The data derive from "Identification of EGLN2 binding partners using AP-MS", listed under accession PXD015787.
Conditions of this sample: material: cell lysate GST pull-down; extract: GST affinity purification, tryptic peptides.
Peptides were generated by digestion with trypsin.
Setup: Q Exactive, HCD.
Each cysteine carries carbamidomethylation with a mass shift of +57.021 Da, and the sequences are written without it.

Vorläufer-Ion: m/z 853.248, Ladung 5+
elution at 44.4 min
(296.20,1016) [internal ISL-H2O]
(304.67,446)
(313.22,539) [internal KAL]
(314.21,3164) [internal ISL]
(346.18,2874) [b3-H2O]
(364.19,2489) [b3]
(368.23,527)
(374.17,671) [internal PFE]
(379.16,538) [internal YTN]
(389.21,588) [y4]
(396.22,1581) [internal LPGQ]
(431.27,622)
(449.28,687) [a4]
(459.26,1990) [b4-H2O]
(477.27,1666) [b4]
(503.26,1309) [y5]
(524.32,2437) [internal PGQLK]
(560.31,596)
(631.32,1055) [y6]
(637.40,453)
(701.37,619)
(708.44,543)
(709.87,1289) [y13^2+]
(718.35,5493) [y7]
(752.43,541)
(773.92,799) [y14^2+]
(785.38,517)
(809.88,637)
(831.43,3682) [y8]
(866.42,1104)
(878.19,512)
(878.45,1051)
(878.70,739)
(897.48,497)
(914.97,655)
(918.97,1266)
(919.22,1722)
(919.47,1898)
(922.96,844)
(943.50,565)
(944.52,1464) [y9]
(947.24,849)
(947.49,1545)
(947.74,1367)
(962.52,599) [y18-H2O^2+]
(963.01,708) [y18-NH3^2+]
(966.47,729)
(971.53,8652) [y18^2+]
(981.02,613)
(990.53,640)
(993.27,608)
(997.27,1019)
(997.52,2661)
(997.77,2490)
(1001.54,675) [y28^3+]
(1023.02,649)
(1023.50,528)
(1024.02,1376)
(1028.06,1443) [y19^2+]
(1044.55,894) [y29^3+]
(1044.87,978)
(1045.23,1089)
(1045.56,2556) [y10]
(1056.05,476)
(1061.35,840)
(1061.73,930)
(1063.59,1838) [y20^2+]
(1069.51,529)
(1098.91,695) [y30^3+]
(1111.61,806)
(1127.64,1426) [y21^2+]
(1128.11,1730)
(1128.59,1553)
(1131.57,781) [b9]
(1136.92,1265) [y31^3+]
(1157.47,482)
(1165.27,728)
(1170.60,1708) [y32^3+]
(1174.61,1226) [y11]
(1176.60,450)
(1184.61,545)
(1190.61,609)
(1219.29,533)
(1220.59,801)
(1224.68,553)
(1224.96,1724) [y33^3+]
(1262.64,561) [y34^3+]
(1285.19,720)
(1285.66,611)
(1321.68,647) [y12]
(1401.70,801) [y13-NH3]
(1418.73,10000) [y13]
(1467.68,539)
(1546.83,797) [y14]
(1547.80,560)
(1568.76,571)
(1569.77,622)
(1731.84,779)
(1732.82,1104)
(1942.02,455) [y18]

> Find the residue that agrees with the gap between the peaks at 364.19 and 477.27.
The peaks are 113.08 apart, matching leucine or isoleucine (L/I) with residue mass 113.08.

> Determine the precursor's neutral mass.
Multiplying (m/z − 1.00728) by 5 gives a neutral mass of 4261.204 Da.

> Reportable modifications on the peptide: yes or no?
None.

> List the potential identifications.
YISLIYTNYEAGKDDYVKALPGQLKPFETLLSQNQGGK [confident]

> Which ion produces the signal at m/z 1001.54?
That's y28^3+ at m/z 1001.54, in other words the last 28 residues (AGKDDYVKALPGQLKPFETLLSQNQGGK), charge 3+.